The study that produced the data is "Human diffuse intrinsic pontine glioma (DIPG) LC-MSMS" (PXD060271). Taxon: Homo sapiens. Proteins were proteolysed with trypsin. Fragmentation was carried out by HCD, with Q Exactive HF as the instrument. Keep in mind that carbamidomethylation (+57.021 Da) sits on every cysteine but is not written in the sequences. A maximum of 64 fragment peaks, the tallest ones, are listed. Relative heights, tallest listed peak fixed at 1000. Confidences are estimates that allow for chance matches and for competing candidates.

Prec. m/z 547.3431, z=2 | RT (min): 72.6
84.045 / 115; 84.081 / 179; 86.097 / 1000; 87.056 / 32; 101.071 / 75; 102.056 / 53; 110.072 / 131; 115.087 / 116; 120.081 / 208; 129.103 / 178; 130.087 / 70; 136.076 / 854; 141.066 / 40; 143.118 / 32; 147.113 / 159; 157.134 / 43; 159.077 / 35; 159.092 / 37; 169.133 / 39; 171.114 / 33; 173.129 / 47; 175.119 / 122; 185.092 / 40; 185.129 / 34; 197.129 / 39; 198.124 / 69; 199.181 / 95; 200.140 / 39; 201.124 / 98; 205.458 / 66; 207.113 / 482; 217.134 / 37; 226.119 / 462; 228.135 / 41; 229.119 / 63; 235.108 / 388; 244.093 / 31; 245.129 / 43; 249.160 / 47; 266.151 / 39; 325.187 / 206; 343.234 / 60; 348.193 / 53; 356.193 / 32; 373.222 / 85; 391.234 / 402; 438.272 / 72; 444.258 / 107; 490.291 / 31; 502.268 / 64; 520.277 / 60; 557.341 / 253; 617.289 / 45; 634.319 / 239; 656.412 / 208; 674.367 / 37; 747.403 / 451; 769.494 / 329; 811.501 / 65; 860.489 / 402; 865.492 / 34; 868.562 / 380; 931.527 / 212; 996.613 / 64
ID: PQVLVLAPTR
Est. probability: 99%
PTMs: none
Chemical formula: C50H88N14O13
Calculated monoisotopic mass: 1092.6655 Da
Matched intensity: 37%
Backbone bonds with an ion: 8 of 9
From protein: Nucleolar RNA helicase 2 (DDX21, Q9NR30)
Measured neutral mass: 1092.672 Da
Cleavage: one end was not made by the enzyme
Order not fixed by the main ion series: P8-T9
Peak identities:
- Q-NH3 immonium, 84.045
- L/I immonium, 86.097
- Q immonium, 101.071
- y1, 175.119
- a2, 198.124
- b2, 226.119
- b3, 325.187
- y3-NH3, 356.193
- y3, 373.222
- b4, 438.272
- y4, 444.258
- y5, 557.341
- y6, 656.412
- y7, 769.494
- y8, 868.562
- y9, 996.613